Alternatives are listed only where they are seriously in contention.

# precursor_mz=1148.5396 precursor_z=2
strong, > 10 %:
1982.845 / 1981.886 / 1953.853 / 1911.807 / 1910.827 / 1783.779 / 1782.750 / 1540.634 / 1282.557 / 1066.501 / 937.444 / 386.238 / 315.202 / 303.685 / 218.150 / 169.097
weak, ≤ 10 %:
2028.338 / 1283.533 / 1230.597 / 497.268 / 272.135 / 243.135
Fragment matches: 169.097 -> int AP, 218.150 -> y2, 243.135 -> int IE, 272.135 -> b2, 315.202 -> y3, 386.238 -> y4, 497.268 -> y5-NH3, 937.444 -> b8, 1066.501 -> b9, 1230.597 -> y11, 1282.557 -> b11, 1540.634 -> b13, 1782.750 -> b15, 1910.827 -> b16, 1981.886 -> b17
Call: RDGSFFNIETDEELEQAPAK
Confidence: 0.90
Error: -0.4 ppm
Share of listed intensity explained: 68%
Cleavages seen: 9 of 19
Source protein: Leucine--tRNA ligase (leuS, Q8DS85)
Position in protein: 591-610
Residues whose order the peaks leave open: R1-D2, G3-I8, T10-D11, L14-E15, A19-K20

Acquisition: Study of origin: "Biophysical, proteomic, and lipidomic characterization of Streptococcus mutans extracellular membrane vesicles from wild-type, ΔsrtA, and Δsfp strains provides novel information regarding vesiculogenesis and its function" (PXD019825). The sample under study is from Streptococcus mutans serotype C. Experimental condition: material: cytoplasmic membrane; medium: Terleckyj defined medium; genotype: wild type. Cleaved with trypsin. The measurements were made on Q Exactive HF.